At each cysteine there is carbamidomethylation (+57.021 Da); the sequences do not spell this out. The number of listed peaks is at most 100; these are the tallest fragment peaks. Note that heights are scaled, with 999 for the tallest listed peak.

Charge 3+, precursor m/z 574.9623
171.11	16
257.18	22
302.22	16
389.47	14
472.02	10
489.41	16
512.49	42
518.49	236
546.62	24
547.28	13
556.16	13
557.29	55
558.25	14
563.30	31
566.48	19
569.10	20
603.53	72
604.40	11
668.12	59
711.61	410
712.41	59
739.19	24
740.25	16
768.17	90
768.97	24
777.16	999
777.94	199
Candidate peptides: {"GLMSELDQAVQKFEK": "90%"}
Matched intensity: 72% | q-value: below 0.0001 | Source protein: Enoyl-CoA hydratase, mitochondrial (A0A8W8ICD2) | Protein's organism: Magallana gigas
Peaks accounted for: 668.12 is y11 2+, 711.61 is y12 2+, 777.16 is y13 2+, 768.17 is y13-H2O 2+, 518.49 is b5 or y13 3+, 569.10 is parent-H2O 3+

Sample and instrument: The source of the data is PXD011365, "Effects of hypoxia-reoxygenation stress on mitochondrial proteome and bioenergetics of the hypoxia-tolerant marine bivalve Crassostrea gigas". This one is from Magallana gigas. Sample conditions: material: gill mitochondria; extract: phosphoprotein-enriched mitochondrial proteins. enzyme=trypsin. Fragment m/z values are accurate only to about 0.5.